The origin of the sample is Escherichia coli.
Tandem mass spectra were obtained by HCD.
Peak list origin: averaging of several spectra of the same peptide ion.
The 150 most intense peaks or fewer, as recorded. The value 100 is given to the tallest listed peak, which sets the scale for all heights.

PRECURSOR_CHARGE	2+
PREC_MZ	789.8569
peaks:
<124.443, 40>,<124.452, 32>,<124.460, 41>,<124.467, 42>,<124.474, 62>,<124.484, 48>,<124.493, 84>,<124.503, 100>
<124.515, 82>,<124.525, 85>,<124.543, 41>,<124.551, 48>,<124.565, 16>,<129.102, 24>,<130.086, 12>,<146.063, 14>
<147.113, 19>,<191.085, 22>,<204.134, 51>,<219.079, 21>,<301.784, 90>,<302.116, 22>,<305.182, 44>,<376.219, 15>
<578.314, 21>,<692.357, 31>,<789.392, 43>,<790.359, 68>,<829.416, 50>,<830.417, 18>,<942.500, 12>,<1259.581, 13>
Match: MSTSDDIHNTTATGK, 0.99
Molecular formula: C62H103N19O27S; Monoisotopic mass: 1577.6992 Da; Share of listed intensity explained: 29%; Bonds covered: 10 of 14; Protein match: Catalase-peroxidase (katG, P13029); Residues: 1-15; Organism: Escherichia coli
Assigned peaks: 147.113 -> y1, 204.134 -> y2, 305.182 -> y3, 376.219 -> y4, 578.314 -> y6, 692.357 -> y7, 829.416 -> y8, 942.500 -> y9, 1259.581 -> y12, 219.079 -> b2, 129.102 -> y1-H2O, 130.086 -> y1-NH3, 302.116 -> b3-H2O, 191.085 -> a2, 830.417 -> y8 M+1